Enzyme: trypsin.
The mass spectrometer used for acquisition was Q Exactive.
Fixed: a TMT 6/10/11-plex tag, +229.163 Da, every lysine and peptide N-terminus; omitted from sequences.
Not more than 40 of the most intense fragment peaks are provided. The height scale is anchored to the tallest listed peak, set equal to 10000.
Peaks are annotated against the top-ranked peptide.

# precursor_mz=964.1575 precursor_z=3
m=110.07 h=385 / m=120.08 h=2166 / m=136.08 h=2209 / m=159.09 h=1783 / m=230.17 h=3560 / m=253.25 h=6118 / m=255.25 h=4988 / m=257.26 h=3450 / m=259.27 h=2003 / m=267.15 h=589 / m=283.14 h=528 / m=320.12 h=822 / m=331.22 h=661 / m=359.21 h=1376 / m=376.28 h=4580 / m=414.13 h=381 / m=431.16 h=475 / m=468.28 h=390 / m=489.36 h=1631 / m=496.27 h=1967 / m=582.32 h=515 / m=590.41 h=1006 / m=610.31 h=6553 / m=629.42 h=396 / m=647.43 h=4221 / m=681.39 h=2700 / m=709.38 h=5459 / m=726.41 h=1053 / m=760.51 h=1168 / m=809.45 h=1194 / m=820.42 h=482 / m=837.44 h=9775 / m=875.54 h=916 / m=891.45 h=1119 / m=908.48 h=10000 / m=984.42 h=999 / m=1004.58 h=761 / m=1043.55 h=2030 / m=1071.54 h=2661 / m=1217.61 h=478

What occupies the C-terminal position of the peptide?
K = lysine.

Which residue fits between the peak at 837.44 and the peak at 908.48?
The spacing comes out at 71.04. That corresponds to alanine (A), residue mass 71.04.

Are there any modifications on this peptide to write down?
Nope.

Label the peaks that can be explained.
- y1, 376.28
- y2, 489.36
- y3, 590.41
- y4, 647.43
- y5, 760.51
- y6, 875.54
- y7, 1004.58
- b1, 359.21
- b2, 496.27
- b3, 610.31
- b4, 709.38
- b5, 837.44
- b6, 908.48
- b7, 1071.54
- y4-H2O, 629.42
- b5-NH3, 820.42
- b6-NH3, 891.45
- a1, 331.22
- a2, 468.28
- a3, 582.32
- a4, 681.39
- a5, 809.45
- a7, 1043.55
- int(FGD), 320.12
- int(WED), 431.16
- imm H, 110.07
- imm F, 120.08
- imm Y, 136.08
- imm W, 159.09
- cleaved tag, 230.17

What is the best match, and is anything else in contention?
EHNVQAYFFGDYWEDIGTIK (prob. 99%)

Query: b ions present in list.
b1, b2, b3, b4, b5, b6 and b7.

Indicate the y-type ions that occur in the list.
y1, y2, y3, y4, y5, y6 and y7.

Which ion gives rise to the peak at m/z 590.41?
That's y3 at m/z 590.41, in other words the last 3 residues (TIK), charge 1+.

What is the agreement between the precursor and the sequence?
m/z calculated: 964.1533. Resulting error: +4.4 ppm.